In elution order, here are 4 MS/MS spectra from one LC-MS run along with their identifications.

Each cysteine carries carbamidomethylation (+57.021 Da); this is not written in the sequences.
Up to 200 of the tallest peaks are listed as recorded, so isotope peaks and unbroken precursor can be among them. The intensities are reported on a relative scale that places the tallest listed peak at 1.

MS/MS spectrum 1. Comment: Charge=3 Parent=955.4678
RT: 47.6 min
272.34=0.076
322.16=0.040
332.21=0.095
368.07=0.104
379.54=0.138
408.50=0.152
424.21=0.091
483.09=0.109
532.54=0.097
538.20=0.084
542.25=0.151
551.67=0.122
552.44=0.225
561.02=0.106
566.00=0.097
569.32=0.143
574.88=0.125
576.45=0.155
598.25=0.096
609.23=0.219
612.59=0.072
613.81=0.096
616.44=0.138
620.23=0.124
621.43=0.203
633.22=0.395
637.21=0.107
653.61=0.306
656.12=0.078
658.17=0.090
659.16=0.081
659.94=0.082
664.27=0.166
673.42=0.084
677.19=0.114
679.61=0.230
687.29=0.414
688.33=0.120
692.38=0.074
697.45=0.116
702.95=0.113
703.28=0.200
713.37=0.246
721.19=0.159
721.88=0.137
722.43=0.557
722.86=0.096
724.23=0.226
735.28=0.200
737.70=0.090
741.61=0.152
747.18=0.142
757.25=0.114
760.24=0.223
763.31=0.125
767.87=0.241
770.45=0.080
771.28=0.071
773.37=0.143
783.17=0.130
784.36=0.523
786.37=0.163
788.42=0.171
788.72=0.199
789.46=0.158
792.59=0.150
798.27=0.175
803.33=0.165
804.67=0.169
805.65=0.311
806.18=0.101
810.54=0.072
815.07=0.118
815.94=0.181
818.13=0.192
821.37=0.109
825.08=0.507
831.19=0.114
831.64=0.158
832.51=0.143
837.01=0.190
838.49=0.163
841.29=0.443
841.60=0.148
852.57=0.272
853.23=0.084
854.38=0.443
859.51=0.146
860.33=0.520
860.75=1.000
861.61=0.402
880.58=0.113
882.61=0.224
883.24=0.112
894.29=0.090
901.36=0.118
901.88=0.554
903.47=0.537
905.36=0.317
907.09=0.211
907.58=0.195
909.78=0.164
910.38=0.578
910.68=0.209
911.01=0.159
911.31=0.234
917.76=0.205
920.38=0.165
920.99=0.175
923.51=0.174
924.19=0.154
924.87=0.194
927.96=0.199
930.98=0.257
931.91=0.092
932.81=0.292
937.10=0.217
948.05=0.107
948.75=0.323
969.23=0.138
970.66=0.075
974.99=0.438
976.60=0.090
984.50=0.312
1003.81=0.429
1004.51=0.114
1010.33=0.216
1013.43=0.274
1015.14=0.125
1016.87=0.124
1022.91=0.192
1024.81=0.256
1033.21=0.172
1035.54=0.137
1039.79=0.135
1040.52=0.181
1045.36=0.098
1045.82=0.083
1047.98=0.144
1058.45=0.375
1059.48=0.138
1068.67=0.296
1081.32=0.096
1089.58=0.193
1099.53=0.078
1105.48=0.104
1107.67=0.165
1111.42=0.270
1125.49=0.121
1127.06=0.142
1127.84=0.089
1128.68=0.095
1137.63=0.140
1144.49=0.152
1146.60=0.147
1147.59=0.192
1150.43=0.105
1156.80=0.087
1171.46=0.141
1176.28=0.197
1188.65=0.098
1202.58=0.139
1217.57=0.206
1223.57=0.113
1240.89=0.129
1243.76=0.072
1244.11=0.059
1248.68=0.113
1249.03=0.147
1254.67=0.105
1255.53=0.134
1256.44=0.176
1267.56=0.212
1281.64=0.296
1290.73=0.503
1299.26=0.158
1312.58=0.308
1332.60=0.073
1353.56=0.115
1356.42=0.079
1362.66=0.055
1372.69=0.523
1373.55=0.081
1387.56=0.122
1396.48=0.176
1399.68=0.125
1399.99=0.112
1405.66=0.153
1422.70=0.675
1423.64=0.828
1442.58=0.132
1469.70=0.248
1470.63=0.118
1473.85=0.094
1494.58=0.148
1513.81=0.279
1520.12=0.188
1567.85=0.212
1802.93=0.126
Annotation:
687.29 y_7
788.42 y_8 +T
859.51 y_9 +A
1045.36 y_11 +GE
1146.60 y_12 +T
1217.57 y_13 +A
673.42 y_14^2 +Q
1442.58 y_15 +P
721.88 y_15^2
1513.81 y_16 +A
805.65 y_17^2 +P
948.75 y_19^2 +RE
1047.98 y_21^2 +AQ
1105.48 y_22^2 +D
860.75 y_26^3
903.47 y_27^3 +E
598.25 b_6
841.29 b_9 +GDA
969.23 b_10 +Q
1125.49 b_11 +R
1422.70 b_14 +EPA
910.38 b_18^2
1003.81 b_20^2 +GE
1089.58 b_22^2 +AT
970.66 y_10-H2O
688.33 y_7+i
Best hit: GVEPSQGDAQREPAPQATGEATPVAATTK
ID confidence: 0.90
Matched intensity: 19%
Bond coverage: 18 of 28
Order not fixed by the main ion series: G1-V2, P4-Q6, G19-E20, P23-K29

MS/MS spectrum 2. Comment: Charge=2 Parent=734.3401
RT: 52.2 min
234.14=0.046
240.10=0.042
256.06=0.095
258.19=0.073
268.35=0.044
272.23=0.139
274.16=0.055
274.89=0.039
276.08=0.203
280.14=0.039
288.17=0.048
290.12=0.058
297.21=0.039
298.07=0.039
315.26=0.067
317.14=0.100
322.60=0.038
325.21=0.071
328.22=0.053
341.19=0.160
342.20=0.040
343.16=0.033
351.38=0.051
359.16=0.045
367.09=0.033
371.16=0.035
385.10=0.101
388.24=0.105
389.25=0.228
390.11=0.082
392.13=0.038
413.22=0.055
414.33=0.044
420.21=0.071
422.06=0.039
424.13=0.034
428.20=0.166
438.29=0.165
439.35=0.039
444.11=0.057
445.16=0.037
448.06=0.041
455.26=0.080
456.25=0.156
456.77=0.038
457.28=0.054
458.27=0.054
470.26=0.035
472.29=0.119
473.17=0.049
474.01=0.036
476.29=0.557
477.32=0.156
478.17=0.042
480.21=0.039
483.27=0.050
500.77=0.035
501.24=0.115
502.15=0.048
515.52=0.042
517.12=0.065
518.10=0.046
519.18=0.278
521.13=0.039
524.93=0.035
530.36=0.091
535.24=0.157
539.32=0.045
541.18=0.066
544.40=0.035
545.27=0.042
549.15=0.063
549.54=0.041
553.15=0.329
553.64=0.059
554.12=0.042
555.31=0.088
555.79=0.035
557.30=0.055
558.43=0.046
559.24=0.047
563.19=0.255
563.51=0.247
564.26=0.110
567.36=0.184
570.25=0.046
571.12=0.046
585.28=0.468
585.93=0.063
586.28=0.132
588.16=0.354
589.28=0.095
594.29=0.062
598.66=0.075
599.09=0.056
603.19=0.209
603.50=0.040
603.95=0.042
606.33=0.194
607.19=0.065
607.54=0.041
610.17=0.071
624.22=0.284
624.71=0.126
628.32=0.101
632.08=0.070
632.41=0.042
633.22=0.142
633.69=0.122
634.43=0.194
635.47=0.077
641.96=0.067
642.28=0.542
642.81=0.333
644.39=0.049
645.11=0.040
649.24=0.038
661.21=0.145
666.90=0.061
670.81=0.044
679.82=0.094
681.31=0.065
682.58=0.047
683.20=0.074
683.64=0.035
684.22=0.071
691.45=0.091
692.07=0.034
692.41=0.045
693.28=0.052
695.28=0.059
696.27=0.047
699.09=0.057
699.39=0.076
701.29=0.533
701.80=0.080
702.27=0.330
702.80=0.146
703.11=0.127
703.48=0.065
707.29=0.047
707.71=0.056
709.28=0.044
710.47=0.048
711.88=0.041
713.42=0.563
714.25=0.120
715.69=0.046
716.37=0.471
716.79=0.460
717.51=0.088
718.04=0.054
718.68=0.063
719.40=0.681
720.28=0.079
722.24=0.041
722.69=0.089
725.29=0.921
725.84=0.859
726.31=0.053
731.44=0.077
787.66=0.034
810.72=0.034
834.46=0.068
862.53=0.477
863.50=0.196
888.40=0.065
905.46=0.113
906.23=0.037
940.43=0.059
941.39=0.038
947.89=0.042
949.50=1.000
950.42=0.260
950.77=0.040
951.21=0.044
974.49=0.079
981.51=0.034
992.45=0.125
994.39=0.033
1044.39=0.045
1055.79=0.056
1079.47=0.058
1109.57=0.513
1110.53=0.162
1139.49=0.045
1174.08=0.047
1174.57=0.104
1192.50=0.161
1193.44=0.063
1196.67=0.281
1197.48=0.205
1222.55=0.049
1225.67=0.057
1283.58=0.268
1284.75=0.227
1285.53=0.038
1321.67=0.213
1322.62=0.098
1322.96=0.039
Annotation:
276.08 y_2 +EK
389.25 y_3 +I
476.29 y_4 +S
563.19 y_5 +S
634.43 y_6 +A
731.44 y_7 +P
862.53 y_8 +M
949.50 y_9 +S
1109.57 y_10 +C
555.31 y_10^2
1196.67 y_11 +S
1283.58 y_12 +S
642.28 y_12^2
272.23 b_3 +ALS
359.16 b_4 +S
519.18 b_5 +C
606.33 b_6 +S
834.46 b_8 +MP
905.46 b_9 +A
992.45 b_10 +S
1079.47 b_11 +S
1192.50 b_12 +I
1321.67 b_13 +E
341.19 b_4-H2O
501.24 b_5-H2O
588.16 b_6-H2O
719.40 b_7-H2O
1174.57 b_12-H2O
725.29 precursor-H2O^2
390.11 y_3+i
477.32 y_4+i
502.15 b_5-H2O+i
589.28 b_6-H2O+i
607.19 b_6+i
635.47 y_6+i
720.28 b_7-H2O+i
863.50 y_8+i
950.42 y_9+i
1110.53 y_10+i
1193.44 b_12+i
1197.48 y_11+i
1284.75 y_12+i
1322.62 b_13+i
Best hit: ALSSCSMPASSIEK
ID confidence: 0.99
Matched intensity: 42%
Bond coverage: 12 of 13
Order not fixed by the main ion series: A1-L2

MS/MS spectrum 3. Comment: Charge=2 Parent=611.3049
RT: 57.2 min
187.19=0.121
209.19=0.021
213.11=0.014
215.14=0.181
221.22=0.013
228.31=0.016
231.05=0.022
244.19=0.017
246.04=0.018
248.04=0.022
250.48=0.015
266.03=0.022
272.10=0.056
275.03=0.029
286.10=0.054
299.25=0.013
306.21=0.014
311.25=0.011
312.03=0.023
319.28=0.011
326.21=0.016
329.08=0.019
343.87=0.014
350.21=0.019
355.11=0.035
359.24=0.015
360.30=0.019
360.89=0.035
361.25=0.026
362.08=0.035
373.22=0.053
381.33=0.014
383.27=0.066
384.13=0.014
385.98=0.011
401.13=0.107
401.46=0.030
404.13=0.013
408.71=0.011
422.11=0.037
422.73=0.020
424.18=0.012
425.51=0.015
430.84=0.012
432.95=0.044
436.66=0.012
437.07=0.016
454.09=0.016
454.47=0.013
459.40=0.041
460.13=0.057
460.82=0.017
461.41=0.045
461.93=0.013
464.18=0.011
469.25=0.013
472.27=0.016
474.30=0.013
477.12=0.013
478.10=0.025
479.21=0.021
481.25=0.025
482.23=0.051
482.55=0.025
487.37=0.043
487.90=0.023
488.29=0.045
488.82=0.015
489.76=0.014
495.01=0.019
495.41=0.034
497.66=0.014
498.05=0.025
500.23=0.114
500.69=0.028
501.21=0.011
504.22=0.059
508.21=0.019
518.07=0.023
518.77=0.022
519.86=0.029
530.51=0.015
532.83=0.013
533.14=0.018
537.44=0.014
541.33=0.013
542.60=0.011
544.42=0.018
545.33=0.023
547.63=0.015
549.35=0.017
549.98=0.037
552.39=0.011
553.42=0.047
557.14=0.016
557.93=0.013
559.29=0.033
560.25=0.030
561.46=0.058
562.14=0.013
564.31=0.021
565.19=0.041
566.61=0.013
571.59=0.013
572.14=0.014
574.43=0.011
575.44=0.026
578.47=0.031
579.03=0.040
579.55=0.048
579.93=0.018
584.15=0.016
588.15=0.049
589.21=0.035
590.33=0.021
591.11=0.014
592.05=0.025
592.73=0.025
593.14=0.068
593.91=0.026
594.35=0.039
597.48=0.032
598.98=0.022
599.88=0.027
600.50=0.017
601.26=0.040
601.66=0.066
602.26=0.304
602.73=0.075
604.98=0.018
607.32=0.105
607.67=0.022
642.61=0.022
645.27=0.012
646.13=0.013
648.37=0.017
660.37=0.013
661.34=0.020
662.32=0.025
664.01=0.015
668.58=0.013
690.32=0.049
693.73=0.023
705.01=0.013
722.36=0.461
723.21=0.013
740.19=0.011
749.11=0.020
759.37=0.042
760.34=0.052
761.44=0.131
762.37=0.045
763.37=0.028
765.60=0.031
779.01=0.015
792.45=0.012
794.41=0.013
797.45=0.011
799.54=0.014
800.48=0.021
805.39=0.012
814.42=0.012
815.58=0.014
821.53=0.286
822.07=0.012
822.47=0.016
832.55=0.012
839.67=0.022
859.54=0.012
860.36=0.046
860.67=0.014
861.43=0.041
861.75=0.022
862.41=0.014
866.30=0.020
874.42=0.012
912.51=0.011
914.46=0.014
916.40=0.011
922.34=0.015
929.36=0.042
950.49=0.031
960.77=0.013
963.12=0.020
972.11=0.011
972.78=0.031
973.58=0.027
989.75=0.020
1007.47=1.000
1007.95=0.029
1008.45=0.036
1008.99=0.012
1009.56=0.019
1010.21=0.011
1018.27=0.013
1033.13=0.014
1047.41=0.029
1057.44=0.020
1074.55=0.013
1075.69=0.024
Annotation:
607.32 y_6
722.36 y_7 +D
821.53 y_8 +V
950.49 y_9 +E
1007.47 y_10 +G
215.14 b_2 +TL
272.10 b_3 +G
401.13 b_4 +E
500.23 b_5 +V
383.27 b_4-H2O
482.23 b_5-H2O
187.19 a_2
373.22 a_4
602.26 precursor-H2O^2
384.13 b_4-H2O+i
723.21 y_7+i
Best hit: TLGEVDGQFGAK
ID confidence: 0.99
Matched intensity: 41%
Bond coverage: 5 of 11
Order not fixed by the main ion series: T1-L2, G7-K12

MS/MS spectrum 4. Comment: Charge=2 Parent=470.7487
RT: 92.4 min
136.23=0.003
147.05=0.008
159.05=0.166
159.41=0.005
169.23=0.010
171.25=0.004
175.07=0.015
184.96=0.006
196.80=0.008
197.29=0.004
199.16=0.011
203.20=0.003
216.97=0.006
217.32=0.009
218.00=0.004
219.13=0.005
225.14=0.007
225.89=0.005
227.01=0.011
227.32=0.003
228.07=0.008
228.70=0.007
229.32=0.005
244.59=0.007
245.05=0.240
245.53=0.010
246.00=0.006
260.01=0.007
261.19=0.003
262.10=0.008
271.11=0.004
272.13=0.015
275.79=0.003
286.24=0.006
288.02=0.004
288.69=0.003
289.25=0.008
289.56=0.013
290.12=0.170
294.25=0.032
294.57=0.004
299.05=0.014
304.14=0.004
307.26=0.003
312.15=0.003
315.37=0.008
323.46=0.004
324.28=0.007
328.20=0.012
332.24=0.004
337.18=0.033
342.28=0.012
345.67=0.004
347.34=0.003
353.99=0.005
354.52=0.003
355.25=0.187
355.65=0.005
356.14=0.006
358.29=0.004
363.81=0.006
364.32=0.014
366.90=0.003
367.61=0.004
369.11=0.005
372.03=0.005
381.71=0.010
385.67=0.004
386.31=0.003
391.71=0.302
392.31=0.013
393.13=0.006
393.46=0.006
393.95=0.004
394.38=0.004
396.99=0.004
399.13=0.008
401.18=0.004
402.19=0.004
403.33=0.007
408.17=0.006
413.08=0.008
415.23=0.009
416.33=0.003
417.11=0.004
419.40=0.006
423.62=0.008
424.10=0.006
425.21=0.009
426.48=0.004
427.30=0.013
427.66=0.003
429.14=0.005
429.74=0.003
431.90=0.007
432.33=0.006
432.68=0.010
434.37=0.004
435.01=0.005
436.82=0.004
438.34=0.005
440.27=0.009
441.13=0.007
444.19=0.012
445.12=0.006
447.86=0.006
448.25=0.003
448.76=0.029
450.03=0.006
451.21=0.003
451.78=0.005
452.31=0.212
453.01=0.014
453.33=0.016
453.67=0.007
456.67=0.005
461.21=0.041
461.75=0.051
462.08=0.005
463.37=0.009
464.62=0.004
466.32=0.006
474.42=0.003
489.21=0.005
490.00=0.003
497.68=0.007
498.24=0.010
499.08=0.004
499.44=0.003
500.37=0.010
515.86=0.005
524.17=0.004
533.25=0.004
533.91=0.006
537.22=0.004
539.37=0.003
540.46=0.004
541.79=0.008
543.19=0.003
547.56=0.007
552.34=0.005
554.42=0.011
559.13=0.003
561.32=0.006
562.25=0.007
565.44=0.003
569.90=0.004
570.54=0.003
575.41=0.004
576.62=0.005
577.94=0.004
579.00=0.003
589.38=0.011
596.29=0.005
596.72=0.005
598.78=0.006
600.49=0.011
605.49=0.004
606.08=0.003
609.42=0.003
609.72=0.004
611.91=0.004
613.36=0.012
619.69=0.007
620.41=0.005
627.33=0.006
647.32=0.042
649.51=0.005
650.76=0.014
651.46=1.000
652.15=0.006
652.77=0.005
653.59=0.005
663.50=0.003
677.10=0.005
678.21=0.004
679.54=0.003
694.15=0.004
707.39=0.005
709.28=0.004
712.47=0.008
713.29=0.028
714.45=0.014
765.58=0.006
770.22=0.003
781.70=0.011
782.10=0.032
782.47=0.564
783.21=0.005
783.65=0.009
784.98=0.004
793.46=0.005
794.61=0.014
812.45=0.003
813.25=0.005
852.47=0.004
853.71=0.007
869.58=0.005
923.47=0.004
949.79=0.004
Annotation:
294.25 y_2 +FK
651.46 y_5 +PFL
782.47 y_6 +M
391.71 y_6^2
159.05 b_2 +SA
290.12 b_3 +M
647.32 b_6 +PFL
461.75 precursor-H2O^2
Best hit: SAMPFLFK
ID confidence: 0.99
Matched intensity: 55%
Bond coverage: 3 of 7
Order not fixed by the main ion series: S1-A2, P4-L6, F7-K8

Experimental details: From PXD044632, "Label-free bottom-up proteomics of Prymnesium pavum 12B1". Organism(s): Prymnesium parvum. Bottom-up label-free proteomics of the haptophyte alga Prymnesium parvum strain 12B1, aimed at finding tryptic peptides that confirm expression of the putative giant PKZILLA polyketide synthase proteins. One cell pellet was digested and injected three times as technical replicates. Experimental condition: strain: 12B1; material: lyophilized cell pellet; extract: tryptic peptides (urea/SDS lysate). The peptides come from proteins digested with trypsin. Instrument: Orbitrap Fusion (fragmentation by CID). The fragment scans are low resolution (about ±0.5 m/z).